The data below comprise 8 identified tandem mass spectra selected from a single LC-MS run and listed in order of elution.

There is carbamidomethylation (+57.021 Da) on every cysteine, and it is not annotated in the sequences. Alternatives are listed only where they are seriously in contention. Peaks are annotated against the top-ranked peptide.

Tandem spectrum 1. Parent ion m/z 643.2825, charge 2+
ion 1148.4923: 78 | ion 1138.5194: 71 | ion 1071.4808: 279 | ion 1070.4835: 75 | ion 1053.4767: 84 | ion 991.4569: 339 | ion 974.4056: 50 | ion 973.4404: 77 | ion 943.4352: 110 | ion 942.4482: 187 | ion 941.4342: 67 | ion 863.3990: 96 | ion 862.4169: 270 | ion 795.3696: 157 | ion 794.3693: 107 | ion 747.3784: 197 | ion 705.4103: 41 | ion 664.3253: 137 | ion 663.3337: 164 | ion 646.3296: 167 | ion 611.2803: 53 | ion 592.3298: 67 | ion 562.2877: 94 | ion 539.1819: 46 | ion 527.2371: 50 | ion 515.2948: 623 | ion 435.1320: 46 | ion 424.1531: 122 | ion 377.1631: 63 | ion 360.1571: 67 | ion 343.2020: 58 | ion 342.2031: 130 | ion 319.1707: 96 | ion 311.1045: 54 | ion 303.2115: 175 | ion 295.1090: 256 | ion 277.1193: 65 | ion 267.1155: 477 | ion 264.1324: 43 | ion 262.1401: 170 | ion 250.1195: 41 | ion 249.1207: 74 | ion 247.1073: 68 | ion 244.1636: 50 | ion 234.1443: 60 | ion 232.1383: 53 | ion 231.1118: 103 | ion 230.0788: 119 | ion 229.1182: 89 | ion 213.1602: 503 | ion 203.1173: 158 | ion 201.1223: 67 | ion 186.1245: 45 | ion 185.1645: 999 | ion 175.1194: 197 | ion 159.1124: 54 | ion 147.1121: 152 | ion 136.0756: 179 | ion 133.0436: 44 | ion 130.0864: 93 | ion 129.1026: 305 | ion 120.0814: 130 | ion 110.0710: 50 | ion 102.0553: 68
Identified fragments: 102.0553 is immonium E; 120.0814 is immonium F; 175.1194 is y1; 231.1118 is b2-CH4SO; 232.1383 is y2; 267.1155 is a2; 295.1090 is b2; 319.1707 is y3; 360.1571 is b3-CH4SO; 424.1531 is b3; 515.2948 is y5; 539.1819 is b4; 611.2803 is parent-CH4SO²⁺; 646.3296 is y6; 747.3784 is y7; 862.4169 is y8; 973.4404 is y9-H2O; 974.4056 is y9-NH3; 991.4569 is y9; 1138.5194 is y10
Top candidate: M(ox)FEDTMPVSGR
Confidence in the match: very high, 99%
Also possible: none close
Chemical formula: C53H84N14O19S2
Calculated monoisotopic mass: 1284.5479 Da
Precursor mass error: +2.0 ppm
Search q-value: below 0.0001

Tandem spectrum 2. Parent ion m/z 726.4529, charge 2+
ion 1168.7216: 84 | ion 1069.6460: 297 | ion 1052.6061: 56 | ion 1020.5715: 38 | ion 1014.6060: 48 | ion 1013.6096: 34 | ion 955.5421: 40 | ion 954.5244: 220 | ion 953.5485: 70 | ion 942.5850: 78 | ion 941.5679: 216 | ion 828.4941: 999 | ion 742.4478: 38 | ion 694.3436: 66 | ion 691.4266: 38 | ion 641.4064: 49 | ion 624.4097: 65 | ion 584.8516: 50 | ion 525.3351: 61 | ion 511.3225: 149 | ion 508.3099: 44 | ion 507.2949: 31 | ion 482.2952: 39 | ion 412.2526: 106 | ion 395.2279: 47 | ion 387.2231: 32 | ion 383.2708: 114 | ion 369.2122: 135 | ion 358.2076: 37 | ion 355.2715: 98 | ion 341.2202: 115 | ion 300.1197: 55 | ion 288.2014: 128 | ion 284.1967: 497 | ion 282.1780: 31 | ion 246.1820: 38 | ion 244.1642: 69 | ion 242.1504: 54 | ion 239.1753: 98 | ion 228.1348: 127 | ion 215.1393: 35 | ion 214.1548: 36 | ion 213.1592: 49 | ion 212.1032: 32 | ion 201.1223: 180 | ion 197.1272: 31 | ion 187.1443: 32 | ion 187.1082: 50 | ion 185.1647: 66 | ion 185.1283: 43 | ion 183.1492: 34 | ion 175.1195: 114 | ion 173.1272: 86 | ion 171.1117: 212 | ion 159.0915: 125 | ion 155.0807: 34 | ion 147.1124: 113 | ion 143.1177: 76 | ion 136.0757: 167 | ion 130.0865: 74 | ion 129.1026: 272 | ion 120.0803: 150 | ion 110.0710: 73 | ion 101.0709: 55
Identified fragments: 101.0709 is immonium Q; 143.1177 is a2; 171.1117 is b2; 175.1195 is y1; 185.1283 is int. AL; 185.1647 is int. LV-CO; 213.1592 is int. LV; 214.1548 is int. QI-CO; 228.1348 is int. VQ; 242.1504 is int. QI; 284.1967 is b3; 288.2014 is y2; 341.2202 is int. LVQ; 355.2715 is a4; 383.2708 is b4; 412.2526 is int. ALVQ; 511.3225 is b5; 584.8516 is y10²⁺; 624.4097 is b6; 641.4064 is y11²⁺; 828.4941 is y7; 941.5679 is y8; 1052.6061 is y9-NH3; 1069.6460 is y9; 1168.7216 is y10
Top candidate: VALVQIPSKVELR
Confidence in the match: very high, 99%
Also possible: none close
Chemical formula: C66H118N18O18
Calculated monoisotopic mass: 1450.8871 Da
Precursor mass error: +2.8 ppm
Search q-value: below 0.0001

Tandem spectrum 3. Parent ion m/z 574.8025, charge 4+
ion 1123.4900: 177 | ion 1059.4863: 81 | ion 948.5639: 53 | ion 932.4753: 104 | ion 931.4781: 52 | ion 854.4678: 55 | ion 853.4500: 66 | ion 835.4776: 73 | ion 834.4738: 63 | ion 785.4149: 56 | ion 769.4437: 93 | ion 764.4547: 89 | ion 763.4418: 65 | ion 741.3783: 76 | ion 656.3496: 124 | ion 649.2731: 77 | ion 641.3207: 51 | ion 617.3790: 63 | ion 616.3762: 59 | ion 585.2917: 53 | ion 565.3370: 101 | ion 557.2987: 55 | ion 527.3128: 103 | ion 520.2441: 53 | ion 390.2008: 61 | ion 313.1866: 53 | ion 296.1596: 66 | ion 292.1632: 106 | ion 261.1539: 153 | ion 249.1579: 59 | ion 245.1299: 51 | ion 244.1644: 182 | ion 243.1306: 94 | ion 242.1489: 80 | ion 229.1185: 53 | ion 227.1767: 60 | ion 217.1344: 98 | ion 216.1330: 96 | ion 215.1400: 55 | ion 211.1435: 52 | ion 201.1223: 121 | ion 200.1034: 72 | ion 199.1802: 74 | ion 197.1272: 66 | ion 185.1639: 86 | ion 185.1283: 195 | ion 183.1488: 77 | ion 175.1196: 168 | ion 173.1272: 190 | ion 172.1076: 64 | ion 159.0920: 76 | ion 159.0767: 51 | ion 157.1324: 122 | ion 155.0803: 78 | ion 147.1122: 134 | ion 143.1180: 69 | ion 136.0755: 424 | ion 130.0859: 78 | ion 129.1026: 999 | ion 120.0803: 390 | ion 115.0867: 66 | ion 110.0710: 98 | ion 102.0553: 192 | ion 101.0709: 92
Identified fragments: 102.0553 is immonium E; 120.0803 is immonium F; 129.1026 is y1-H2O; 130.0859 is y1-NH3; 136.0755 is immonium Y; 147.1122 is y1; 244.1644 is y2; 520.2441 is y4; 527.3128 is b5; 656.3496 is b6; 769.4437 is b7; 1123.4900 is y9
Top candidate: GKLEVELLYKPFTEEEM(ox)PK
Confidence in the match: high, 90%
Also possible: none close
Chemical formula: C105H166N22O33S
Calculated monoisotopic mass: 2295.1708 Da
Precursor mass error: +4.4 ppm
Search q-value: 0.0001

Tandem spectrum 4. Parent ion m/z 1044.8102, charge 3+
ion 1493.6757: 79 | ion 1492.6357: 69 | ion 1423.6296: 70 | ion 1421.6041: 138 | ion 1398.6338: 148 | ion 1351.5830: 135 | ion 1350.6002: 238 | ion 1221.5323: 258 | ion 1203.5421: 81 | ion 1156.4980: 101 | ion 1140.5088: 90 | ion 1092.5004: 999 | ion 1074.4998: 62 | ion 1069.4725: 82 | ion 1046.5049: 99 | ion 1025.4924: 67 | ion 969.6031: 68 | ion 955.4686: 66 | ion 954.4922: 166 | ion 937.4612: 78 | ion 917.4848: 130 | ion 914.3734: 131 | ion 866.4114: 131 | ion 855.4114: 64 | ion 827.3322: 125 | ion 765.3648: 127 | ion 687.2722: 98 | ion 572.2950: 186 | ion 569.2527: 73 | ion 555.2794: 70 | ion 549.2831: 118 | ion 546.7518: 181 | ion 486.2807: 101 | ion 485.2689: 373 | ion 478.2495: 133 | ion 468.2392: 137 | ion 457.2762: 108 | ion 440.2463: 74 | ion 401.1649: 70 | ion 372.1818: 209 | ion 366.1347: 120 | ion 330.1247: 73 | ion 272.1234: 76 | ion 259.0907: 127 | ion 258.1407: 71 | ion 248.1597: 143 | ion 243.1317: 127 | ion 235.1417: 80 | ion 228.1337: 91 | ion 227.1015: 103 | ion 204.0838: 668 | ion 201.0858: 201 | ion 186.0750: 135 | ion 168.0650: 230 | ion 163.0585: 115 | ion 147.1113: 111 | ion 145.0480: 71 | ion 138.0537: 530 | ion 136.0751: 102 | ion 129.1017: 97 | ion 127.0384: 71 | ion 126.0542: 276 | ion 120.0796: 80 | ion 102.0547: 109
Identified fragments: 102.0547 is immonium E; 129.1017 is y1-H2O; 147.1113 is y1; 201.0858 is int. EA; 227.1015 is int. EP; 228.1337 is int. LN; 243.1317 is int. EI; 248.1597 is y2; 258.1407 is b3; 259.0907 is int. EE; 272.1234 is int. EAA; 330.1247 is int. AEE; 372.1818 is b4; 401.1649 is int. EAAE; 457.2762 is a5; 468.2392 is b5-NH3; 478.2495 is y4; 485.2689 is b5; 546.7518 is y10²⁺; 549.2831 is y5; 555.2794 is b6-NH3; 569.2527 is int. PDAVAD; 572.2950 is b6; 765.3648 is y7; 855.4114 is b9; 866.4114 is y8; 937.4612 is b10-NH3; 954.4922 is b10; 1074.4998 is y10-H2O; 1092.5004 is y10; 1203.5421 is y11-H2O; 1221.5323 is y11; 1350.6002 is y12; 1398.6338 is b14; 1421.6041 is y13; 1492.6357 is y14; 1493.6757 is b15-H2O
Top candidate: SGLNISPDAVADEEIEAAEEPETSEATETK
Confidence in the match: very high, 99%
Also possible: none close
Chemical formula: C129H206N32O58
Calculated monoisotopic mass: 3131.4154 Da
Precursor mass error: -2.1 ppm
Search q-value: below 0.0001

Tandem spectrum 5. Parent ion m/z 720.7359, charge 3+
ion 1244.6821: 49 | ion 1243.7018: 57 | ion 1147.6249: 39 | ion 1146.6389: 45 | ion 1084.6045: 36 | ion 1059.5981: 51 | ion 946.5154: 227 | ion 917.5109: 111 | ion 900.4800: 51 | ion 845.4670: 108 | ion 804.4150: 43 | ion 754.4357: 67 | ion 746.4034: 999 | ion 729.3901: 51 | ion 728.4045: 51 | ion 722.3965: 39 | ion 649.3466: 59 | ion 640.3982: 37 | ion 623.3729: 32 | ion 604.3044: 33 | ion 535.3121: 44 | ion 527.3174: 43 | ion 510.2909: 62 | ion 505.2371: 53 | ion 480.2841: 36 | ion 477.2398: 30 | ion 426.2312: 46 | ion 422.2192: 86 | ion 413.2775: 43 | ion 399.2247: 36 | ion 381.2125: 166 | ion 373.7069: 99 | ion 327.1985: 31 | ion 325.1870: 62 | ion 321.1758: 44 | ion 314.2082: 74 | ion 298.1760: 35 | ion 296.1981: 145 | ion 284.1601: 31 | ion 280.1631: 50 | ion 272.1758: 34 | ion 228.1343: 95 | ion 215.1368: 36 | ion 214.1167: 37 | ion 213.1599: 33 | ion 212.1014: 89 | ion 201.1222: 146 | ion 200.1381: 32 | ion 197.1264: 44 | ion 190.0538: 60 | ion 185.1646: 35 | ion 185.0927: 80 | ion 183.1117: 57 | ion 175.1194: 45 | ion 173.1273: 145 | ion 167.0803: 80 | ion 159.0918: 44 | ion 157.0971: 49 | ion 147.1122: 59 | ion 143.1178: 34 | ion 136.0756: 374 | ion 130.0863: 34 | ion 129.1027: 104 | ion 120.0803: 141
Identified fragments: 129.1027 is y1-H2O; 130.0863 is y1-NH3; 136.0756 is immonium Y; 147.1122 is y1; 157.0971 is int. PS-CO; 167.0803 is int. PS-H2O; 173.1273 is a2; 183.1117 is b2-H2O; 185.0927 is int. PS; 185.1646 is int. LV-CO; 197.1264 is int. VP; 200.1381 is int. NL-CO; 201.1222 is b2; 212.1014 is int. PN; 213.1599 is int. LV; 214.1167 is int. VN; 215.1368 is int. IT; 228.1343 is int. NL; 280.1631 is int. PSI-H2O; 296.1981 is b3-H2O; 298.1760 is int. PSI; 314.2082 is b3; 321.1758 is y3; 325.1870 is int. PNL; 373.7069 is y7²⁺; 399.2247 is int. PSIT; 413.2775 is b4; 422.2192 is y4; 426.2312 is int. PNLT; 505.2371 is int. NLNY; 510.2909 is b5-NH3; 527.3174 is b5; 535.3121 is y5; 623.3729 is b6-NH3; 640.3982 is b6; 649.3466 is y6; 728.4045 is y7-H2O; 729.3901 is y7-NH3; 746.4034 is y7; 754.4357 is b7; 845.4670 is y8; 900.4800 is b8-NH3; 917.5109 is b8; 946.5154 is y9; 1059.5981 is y10; 1146.6389 is y11; 1243.7018 is y12
Top candidate: ISLVNLNYPSITVPNLTSSK
Confidence in the match: very high, 99%
Also possible: none close
Chemical formula: C97H162N24O31
Calculated monoisotopic mass: 2159.1838 Da
Precursor mass error: +1.0 ppm
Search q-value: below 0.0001

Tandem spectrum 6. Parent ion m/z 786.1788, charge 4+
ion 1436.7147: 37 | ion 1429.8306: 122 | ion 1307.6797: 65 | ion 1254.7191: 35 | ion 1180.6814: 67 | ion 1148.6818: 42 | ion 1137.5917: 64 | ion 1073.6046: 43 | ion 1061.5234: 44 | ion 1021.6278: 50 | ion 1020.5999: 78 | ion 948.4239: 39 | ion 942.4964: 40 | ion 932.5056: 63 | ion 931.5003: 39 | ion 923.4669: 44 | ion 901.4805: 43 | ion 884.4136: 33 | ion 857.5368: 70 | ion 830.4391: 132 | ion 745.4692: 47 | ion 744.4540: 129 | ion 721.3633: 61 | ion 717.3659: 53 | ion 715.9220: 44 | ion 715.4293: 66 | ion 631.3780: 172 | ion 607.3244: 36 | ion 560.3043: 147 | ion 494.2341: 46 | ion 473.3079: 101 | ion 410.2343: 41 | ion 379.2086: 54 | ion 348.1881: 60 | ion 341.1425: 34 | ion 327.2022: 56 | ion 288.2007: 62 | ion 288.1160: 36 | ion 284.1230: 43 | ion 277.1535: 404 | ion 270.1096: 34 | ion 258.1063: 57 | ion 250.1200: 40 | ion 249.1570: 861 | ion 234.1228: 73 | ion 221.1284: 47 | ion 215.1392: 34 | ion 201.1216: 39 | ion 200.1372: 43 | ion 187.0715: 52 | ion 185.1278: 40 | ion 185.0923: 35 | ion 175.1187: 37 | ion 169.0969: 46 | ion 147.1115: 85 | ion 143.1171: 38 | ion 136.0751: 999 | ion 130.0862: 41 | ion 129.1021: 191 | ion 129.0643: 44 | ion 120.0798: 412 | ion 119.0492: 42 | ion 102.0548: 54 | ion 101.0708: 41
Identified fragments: 101.0708 is immonium Q; 102.0548 is immonium E; 120.0798 is immonium F; 129.0643 is int. AG; 129.1021 is y1-H2O; 130.0862 is y1-NH3; 136.0751 is immonium Y; 147.1115 is y1; 169.0969 is int. PA; 185.1278 is int. LA; 187.0715 is int. GE; 215.1392 is int. TL; 249.1570 is a2; 258.1063 is int. AGE; 270.1096 is int. GET-H2O; 277.1535 is b2; 288.1160 is int. GET; 327.2022 is int. PTK; 348.1881 is b3; 473.3079 is y4; 631.3780 is y6; 715.4293 is y13²⁺; 744.4540 is y7; 857.5368 is y8; 1020.5999 is y9; 1073.6046 is y19²⁺; 1148.6818 is y10; 1180.6814 is y21²⁺; 1429.8306 is y13
Top candidate: YLAGETFTLTDLHHIPAIQYLLGTPTKK
Confidence in the match: high, 90%
Also possible: none close
Chemical formula: C147H229N35O41
Calculated monoisotopic mass: 3140.6910 Da
Precursor mass error: -1.6 ppm
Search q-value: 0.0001

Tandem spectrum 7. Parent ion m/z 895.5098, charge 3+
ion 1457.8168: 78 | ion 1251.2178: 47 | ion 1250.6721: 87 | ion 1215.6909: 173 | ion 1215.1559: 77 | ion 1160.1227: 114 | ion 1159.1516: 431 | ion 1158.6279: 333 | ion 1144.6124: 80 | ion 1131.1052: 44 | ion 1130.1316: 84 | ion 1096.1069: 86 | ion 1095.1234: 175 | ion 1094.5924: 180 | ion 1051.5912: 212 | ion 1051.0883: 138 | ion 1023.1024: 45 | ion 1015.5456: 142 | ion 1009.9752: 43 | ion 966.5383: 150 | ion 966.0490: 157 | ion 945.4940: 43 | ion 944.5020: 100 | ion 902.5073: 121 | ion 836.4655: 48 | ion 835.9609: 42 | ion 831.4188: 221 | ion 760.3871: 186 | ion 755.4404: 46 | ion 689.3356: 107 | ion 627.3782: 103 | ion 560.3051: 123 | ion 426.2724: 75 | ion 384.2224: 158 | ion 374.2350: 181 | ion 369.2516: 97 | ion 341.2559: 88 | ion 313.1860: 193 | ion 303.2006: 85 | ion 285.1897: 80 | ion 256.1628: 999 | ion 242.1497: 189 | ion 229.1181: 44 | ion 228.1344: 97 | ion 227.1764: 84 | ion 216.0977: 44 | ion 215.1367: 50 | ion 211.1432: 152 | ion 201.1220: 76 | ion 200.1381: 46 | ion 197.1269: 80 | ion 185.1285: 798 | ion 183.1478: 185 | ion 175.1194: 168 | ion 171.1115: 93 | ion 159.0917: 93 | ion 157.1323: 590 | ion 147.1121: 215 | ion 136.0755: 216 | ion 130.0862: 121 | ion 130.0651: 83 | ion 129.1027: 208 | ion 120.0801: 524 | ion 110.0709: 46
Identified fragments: 120.0801 is immonium F; 129.1027 is y1-H2O; 130.0862 is y1-NH3; 147.1121 is y1; 157.1323 is a2; 171.1115 is int. LG; 185.1285 is b2; 197.1269 is int. PV; 216.0977 is int. GAS; 228.1344 is int. AGV; 242.1497 is int. ALG; 256.1628 is b3; 285.1897 is y3-H2O; 303.2006 is y3; 313.1860 is int. ALGA; 341.2559 is a4; 369.2516 is b4; 374.2350 is y4; 426.2724 is b5; 560.3051 is y6; 689.3356 is y7; 760.3871 is y8; 831.4188 is y9; 835.9609 is y17²⁺; 836.4655 is y17²⁺ iso1; 944.5020 is y10; 966.0490 is y19²⁺; 1015.5456 is y11; 1051.0883 is y21²⁺; 1051.5912 is y21²⁺ iso1; 1094.5924 is y22²⁺; 1130.1316 is y23²⁺; 1144.6124 is y12-H2O; 1158.6279 is y24²⁺; 1457.8168 is y15
Top candidate: ALALGASGIFIGRPVVFALAAEGEAGVK
Confidence in the match: very high, 99%
Also possible: none close
Chemical formula: C124H202N32O34
Calculated monoisotopic mass: 2683.5061 Da
Precursor mass error: +0.5 ppm
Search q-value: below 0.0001

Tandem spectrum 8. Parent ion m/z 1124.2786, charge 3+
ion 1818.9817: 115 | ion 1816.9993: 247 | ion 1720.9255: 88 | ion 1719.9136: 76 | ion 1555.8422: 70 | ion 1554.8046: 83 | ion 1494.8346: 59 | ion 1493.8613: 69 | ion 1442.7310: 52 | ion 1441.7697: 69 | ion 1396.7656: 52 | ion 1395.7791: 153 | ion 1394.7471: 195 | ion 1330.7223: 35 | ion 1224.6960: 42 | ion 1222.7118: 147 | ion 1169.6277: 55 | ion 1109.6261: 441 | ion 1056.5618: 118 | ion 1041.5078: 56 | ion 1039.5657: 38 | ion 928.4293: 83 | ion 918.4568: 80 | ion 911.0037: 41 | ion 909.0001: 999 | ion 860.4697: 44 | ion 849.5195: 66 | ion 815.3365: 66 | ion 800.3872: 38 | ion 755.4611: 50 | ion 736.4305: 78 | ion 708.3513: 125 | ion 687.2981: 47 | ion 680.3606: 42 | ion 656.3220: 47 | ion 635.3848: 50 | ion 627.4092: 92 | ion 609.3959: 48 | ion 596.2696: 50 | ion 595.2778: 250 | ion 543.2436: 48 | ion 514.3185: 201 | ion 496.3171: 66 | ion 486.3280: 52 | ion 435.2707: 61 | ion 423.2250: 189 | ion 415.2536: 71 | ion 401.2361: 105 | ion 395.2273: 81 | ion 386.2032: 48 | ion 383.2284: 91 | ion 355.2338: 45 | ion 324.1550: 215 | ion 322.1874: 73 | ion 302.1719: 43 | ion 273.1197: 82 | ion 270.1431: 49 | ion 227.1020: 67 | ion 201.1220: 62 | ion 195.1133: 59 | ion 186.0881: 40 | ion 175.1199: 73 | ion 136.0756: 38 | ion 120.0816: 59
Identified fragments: 120.0816 is immonium F; 136.0756 is immonium Y; 175.1199 is y1; 186.0881 is int. GQ; 195.1133 is int. PP; 201.1220 is b2; 227.1020 is int. PE; 270.1431 is b3-H2O; 273.1197 is int. SGQ; 302.1719 is int. TSL; 322.1874 is y2; 324.1550 is int. PPE; 355.2338 is int. IIQ; 383.2284 is b4-H2O; 386.2032 is int. ISGQ; 401.2361 is b4; 415.2536 is int. TSLI; 423.2250 is int. PPEV; 435.2707 is y3; 486.3280 is a5; 496.3171 is b5-H2O; 514.3185 is b5; 609.3959 is b6-H2O; 627.4092 is b6; 635.3848 is y5; 736.4305 is y6; 755.4611 is b7; 849.5195 is y7; 860.4697 is y15²⁺; 909.0001 is y16²⁺; 1056.5618 is b10; 1109.6261 is y9; 1169.6277 is b11; 1222.7118 is y10; 1394.7471 is y12; 1441.7697 is b14; 1493.8613 is y13; 1719.9136 is y15; 1720.9255 is y15 iso1; 1816.9993 is y16
Top candidate: VTSLIIQDGEISGQIPPEVGDLPYLTSLIFR
Confidence in the match: very high, 99%
Also possible: none close
Chemical formula: C154H248N36O48
Calculated monoisotopic mass: 3369.8072 Da
Precursor mass error: +2.0 ppm
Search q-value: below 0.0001

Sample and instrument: Species sampled: Arabidopsis thaliana. The study asks how heat stress changes the nuclear proteome of Arabidopsis seedlings. Nuclei were isolated from 15-day-old Col-0 seedlings at 22 °C, after 37 °C for 4 h or 24 h, and after 24 h recovery at 22 °C, with three biological replicates each, and analysed by label-free quantification. Percoll-gradient nuclei isolation from seedlings; nuclear proteins stacked in SDS-PAGE gel, in-gel trypsin digestion; nanoAcquity nanoLC coupled to Q Exactive Plus, data-dependent acquisition, label-free XIC quantification (Proline). Conditions of this sample: strain: Col-0; material: seedling nuclei; time: 15-day-old seedlings; medium: MS medium with 1% sucrose; extract: nuclear protein extract. The protease used was trypsin. The mass spectrometer was Q Exactive Plus.